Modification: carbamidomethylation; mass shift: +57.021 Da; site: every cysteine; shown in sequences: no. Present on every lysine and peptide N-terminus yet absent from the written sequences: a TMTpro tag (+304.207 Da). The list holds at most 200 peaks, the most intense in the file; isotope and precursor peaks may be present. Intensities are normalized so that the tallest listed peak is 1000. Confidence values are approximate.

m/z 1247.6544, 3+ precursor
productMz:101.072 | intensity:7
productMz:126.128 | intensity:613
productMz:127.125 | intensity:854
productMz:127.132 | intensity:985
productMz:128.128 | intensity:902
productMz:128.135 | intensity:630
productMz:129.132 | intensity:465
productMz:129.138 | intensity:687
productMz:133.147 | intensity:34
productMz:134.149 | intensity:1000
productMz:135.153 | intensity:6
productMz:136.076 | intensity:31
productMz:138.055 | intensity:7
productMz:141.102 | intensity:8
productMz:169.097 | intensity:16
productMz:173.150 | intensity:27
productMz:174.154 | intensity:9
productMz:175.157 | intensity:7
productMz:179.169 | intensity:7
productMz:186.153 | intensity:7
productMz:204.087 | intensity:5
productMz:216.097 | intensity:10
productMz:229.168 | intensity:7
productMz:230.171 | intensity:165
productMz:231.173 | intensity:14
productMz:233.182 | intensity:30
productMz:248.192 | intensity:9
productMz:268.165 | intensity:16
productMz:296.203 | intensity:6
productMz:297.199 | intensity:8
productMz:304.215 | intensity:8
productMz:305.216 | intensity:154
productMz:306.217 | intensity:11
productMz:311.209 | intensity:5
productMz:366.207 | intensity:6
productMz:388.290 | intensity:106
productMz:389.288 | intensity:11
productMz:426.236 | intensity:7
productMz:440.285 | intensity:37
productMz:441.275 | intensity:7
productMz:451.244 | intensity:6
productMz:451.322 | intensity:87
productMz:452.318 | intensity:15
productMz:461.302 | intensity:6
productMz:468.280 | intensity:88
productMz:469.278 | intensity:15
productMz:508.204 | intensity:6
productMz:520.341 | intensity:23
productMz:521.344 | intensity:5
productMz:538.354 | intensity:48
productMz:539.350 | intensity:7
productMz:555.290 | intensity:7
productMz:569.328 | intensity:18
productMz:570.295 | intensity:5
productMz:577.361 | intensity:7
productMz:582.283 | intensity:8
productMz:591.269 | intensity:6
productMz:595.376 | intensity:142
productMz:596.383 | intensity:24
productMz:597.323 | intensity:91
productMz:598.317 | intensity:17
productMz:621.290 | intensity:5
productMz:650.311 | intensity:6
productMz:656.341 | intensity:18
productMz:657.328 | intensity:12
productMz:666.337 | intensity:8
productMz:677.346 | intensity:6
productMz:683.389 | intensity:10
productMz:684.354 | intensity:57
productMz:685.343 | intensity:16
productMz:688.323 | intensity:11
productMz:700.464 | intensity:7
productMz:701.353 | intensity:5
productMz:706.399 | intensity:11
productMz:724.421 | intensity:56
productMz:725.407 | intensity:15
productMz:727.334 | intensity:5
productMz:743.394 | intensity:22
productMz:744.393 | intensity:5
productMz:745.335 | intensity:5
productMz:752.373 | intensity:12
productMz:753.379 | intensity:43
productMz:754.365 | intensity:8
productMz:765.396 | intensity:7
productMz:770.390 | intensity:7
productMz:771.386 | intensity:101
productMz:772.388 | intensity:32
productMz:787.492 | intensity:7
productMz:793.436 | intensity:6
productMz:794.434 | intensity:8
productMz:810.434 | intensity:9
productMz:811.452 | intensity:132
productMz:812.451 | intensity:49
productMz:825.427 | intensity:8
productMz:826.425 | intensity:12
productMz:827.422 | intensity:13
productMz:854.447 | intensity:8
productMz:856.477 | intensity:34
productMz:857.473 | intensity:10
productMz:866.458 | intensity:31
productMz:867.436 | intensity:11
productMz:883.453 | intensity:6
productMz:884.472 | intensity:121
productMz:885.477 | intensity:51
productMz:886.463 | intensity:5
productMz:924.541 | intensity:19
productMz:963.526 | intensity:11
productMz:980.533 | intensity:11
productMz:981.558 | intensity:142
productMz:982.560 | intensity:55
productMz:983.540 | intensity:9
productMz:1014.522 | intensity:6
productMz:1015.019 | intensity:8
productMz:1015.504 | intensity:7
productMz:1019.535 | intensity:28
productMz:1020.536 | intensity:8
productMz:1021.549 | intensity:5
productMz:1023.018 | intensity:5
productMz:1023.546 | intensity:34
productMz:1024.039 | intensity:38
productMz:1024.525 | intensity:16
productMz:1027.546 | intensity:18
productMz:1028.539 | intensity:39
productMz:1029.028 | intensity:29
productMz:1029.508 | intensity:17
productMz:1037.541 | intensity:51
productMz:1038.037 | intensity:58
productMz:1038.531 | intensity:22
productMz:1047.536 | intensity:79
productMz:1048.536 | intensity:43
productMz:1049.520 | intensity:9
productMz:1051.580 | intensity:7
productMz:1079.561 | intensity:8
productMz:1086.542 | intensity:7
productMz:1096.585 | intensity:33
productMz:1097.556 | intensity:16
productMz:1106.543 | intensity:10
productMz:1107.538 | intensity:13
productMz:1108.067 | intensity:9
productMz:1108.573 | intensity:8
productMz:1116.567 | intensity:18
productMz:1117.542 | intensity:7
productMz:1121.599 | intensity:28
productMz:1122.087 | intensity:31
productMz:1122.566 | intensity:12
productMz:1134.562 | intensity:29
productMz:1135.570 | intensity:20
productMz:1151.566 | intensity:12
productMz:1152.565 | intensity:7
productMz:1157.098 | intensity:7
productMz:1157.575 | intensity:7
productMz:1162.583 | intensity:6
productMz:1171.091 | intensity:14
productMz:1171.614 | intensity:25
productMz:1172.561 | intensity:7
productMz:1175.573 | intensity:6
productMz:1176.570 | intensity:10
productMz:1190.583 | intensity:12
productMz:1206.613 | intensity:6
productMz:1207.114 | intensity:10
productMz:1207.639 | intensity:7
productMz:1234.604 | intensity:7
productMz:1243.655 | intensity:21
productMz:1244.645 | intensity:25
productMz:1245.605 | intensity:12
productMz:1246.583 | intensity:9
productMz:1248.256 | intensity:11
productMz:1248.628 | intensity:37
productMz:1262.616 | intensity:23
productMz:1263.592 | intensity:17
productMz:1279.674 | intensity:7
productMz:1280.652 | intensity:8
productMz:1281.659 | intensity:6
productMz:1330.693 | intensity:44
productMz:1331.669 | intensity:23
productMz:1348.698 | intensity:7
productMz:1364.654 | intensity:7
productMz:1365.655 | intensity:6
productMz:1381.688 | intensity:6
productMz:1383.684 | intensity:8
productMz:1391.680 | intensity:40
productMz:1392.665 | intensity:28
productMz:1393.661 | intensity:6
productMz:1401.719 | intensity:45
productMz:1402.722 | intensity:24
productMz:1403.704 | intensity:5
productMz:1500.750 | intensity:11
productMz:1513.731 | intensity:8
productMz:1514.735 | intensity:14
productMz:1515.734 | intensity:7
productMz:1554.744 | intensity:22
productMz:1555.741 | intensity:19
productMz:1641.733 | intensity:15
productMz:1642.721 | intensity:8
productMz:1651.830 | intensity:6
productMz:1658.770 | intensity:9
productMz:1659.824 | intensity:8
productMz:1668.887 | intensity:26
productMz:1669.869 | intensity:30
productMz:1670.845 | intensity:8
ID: YESSLYSQEYSKPAVASFNGLSEGSK [0.99]
Modified residues: only the fixed ones
Molecular formula: C149[13C]21H261N33[15N]6O54
Theoretical neutral mass: 3739.9403 Da
Precursor error: +0.3 ppm
Explained intensity: 82%
Bonds covered: 18 of 25
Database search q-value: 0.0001
From protein: Microtubule-associated protein 1B (Map1b, P14873)
Location: 1162-1187
Measured neutral mass: 3739.941 Da
Assigned peaks: imm(Q) 101.07, reporter 126.13, reporter 127.13, reporter 127.13, reporter 128.13, reporter 128.14, reporter 129.13, reporter 129.14, reporter 133.15, reporter 134.15, reporter 135.15, imm(Y) 136.08, internal PA-CO 141.10, internal PA 169.10, internal SQ 216.10, internal PAV 268.17, whole tag 305.22, whole tag 13C 306.22, internal PAVAS 426.24, a1 440.29, y1 451.32, b1 468.28, internal YSQE 508.20, y2-H2O 520.34, y2-H2O 13C 521.34, y2 538.35, a2 569.33, y3-H2O 577.36, y3 595.38, y3 13C 596.38, b2 597.32, b3 684.35, y4 724.42, a4 743.39, a4 13C 744.39, b4-H2O 753.38, b4 771.39, b4 13C 772.39, y5-H2O 793.44, y5 811.45, internal EYSK 812.45, a5 856.48, a5 13C 857.47, b5-H2O 866.46, b5 884.47, b5 13C 885.48, y6 924.54, y7 981.56, y7 13C 982.56, a6 1019.54, a6 13C 1020.54, b12-H2O++ 1028.54, b12-NH3++ 1029.03, b12++ 1037.54, b12++ 13C 1038.04, b12++ 13C2 1038.53, b6 1047.54, b6 13C 1048.54, b7-H2O 1116.57, b7 1134.56, b7 13C 1135.57, b8-NH3 1245.61, b8 1262.62, b9 1391.68, b10 1554.74, b10 13C 1555.74

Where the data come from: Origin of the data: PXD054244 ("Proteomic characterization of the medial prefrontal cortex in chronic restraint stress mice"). Sample organism: Mus musculus. The digest was prepared with trypsin. Acquisition instrument: Orbitrap Fusion Lumos.